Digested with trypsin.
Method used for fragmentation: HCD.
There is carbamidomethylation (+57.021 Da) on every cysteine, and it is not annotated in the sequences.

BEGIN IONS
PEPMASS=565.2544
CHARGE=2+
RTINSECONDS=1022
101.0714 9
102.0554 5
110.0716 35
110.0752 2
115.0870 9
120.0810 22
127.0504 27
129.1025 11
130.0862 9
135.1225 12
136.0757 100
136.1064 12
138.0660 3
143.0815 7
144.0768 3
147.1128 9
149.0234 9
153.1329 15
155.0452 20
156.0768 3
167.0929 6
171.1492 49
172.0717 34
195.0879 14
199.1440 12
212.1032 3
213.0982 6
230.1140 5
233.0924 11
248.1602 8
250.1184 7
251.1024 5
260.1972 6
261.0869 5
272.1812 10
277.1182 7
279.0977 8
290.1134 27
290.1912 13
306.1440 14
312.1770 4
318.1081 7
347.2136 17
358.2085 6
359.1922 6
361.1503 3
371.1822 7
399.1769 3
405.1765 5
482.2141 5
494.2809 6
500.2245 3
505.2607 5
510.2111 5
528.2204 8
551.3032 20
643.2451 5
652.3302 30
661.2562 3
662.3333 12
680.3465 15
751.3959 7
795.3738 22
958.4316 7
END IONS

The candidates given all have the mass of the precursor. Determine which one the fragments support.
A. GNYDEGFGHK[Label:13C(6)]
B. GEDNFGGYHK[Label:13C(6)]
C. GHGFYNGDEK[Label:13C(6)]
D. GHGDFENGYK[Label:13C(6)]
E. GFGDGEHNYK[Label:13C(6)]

A
Matched fragment ions of the b and y series: 9 for A, 2 for B, 3 for C, 3 for D and 1 for E.

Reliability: 0.99
Fragment assignments:
102.0554 → imm E
110.0716 → imm H
120.0810 → imm F
135.1225 → y1-H2O
136.0757 → imm Y
136.1064 → y1-NH3
144.0768 → a2
153.1329 → y1
155.0452 → b2-NH3
167.0929 → int(GH-CO)
172.0717 → b2
195.0879 → int(GH)
251.1024 → int(YD-CO)
272.1812 → y2-H2O
279.0977 → int(YD)
290.1912 → y2
318.1081 → b3-NH3
347.2136 → y3
399.1769 → int(GFGH)
494.2809 → y4
551.3032 → y5
662.3333 → y6-H2O
680.3465 → y6
795.3738 → y7
958.4316 → y8